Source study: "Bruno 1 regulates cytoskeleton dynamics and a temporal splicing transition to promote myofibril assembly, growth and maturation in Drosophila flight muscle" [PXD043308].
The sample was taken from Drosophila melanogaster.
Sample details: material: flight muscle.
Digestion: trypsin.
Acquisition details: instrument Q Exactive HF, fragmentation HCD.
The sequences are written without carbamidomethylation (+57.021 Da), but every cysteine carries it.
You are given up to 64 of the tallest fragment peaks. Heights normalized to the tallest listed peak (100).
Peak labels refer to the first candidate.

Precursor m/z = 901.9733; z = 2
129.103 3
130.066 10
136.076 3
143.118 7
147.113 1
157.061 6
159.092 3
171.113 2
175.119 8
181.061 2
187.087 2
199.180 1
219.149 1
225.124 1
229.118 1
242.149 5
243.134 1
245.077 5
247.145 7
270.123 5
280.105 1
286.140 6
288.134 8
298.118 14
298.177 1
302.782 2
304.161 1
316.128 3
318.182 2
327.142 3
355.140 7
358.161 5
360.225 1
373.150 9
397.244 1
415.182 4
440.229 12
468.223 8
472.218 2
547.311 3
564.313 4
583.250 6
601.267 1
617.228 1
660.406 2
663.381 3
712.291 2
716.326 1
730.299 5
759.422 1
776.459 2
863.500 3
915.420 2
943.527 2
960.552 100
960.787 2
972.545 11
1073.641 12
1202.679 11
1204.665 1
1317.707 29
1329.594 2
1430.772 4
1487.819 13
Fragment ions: 143.118 internal-GI-CO, 159.092 W immonium, 171.113 internal-GI, 175.119 y1, 225.124 internal-EI-H2O, 229.118 internal-ID, 243.134 internal-EI, 245.077 internal-DE, 286.140 internal-GID, 288.134 a2, 298.118 b2-H2O, 298.177 internal-IPS, 304.161 y2, 316.128 b2, 355.140 b3-H2O, 358.161 internal-IDE, 360.225 internal-VLF, 373.150 b3, 397.244 internal-PSIV, 415.182 internal-GIDE, 468.223 b4-H2O, 472.218 internal-WGID, 564.313 y4, 583.250 b5-H2O, 601.267 b5, 663.381 y5, 712.291 b6-H2O, 730.299 b6, 776.459 y6, 863.500 y7, 943.527 y8-NH3, 960.552 y8, 1073.641 y9, 1202.679 y10, 1317.707 y11, 1430.772 y12, 1487.819 y13
Sequence: EWGIDEIPSIVLFER
Certainty: 99%
Formula: C84H127N19O25; Intensity explained: 77%; Bond coverage: 12 of 14; Organism: Drosophila melanogaster; Stretches of unproven order: E1-W2, L12-F13